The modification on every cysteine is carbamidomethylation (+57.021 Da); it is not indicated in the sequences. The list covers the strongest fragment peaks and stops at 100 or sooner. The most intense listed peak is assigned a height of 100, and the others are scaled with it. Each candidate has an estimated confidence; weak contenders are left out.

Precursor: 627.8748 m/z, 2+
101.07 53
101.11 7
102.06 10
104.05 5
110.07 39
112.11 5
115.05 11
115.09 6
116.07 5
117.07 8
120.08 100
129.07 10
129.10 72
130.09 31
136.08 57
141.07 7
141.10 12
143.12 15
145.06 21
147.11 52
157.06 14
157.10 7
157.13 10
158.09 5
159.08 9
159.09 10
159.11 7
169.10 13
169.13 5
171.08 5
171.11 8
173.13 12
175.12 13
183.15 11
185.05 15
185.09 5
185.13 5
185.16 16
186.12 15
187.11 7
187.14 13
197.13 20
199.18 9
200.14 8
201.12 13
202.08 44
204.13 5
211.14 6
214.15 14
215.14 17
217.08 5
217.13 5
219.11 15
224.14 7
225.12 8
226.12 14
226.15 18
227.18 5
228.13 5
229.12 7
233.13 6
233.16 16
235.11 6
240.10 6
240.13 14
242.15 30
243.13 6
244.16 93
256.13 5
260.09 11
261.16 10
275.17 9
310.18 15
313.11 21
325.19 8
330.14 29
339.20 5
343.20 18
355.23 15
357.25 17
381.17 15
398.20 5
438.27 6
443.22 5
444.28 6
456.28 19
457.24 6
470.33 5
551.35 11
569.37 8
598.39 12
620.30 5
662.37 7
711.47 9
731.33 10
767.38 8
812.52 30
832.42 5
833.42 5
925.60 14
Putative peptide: SNQLTIQLLPK
Confidence: very high
Modified residues: none
Calculated monoisotopic mass: 1253.7343 Da
Backbone bonds with an ion: 9 of 10
Residues the ladder does not order: S1-N2
What each peak is:
- 147.11: y1
- 244.16: y2
- 357.25: y3
- 470.33: y4
- 598.39: y5
- 711.47: y6
- 812.52: y7
- 925.60: y8
- 202.08: b2
- 330.14: b3
- 443.22: b4
- 129.10: y1-H2O
- 130.09: y1-NH3
- 226.15: y2-H2O
- 185.05: b2-NH3
- 313.11: b3-NH3
- 325.19: int(QLT-H2O)
- 343.20: int(QLT)
- 355.23: int(IQL)
- 456.28: int(QLTI)
- 457.24: int(NQLT)
- 101.07: immonium Q
- 101.11: immonium K

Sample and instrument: Proteins were proteolysed with trypsin. Precursors were fragmented using HCD; instrument: Q Exactive.